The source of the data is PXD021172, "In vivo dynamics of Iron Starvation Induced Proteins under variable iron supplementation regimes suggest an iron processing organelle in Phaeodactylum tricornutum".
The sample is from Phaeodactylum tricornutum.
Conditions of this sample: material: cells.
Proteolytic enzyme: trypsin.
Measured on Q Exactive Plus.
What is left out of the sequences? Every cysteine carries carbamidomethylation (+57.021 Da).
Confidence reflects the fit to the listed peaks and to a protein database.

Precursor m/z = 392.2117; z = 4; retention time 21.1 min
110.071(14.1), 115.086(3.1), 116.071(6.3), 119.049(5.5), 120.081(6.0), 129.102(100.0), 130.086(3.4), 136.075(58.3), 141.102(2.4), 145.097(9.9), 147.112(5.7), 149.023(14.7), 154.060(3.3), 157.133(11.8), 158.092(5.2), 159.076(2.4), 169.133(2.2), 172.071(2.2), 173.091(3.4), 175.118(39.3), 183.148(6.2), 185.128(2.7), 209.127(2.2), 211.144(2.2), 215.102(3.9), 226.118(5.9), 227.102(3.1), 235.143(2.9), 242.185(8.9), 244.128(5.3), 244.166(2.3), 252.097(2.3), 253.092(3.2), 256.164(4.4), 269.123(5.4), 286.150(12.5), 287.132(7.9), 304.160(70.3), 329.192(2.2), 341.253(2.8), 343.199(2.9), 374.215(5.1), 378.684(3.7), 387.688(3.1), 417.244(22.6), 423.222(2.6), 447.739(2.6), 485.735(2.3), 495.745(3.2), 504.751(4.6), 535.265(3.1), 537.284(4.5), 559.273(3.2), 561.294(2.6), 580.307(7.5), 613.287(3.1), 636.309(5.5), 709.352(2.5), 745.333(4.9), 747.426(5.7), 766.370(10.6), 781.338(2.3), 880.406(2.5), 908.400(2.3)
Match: IKVDTDKGEYIER (confident, 99%)
Modifications: none
Calculated monoisotopic mass: 1564.8097 Da
Explained intensity: 47%
Cleavages seen: 9 of 12
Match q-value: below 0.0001
From protein: Elongation factor P (PTTT1_LOCUS33226, A0A8J9TGI2)
Residues: 95-107
Organism: Phaeodactylum tricornutum
Measured neutral mass: 1564.818 Da
Order taken from the database: I1-K2, D4-D6
Interpreted peaks: 304.160 -> y2, 136.075 -> imm(Y), 175.118 -> y1, 417.244 -> y3, 286.150 -> y2-18, 766.370 -> y6, 242.185 -> b2, 287.132 -> y2-17, 580.307 -> y4, 244.128 -> int. DK, 158.092 -> y1-17, 215.102 -> int. VD, 613.287 -> y10^2, 343.199 -> int. KVD, 341.253 -> b3, 447.739 -> y7^2, 709.352 -> y5, 209.127 -> y3^2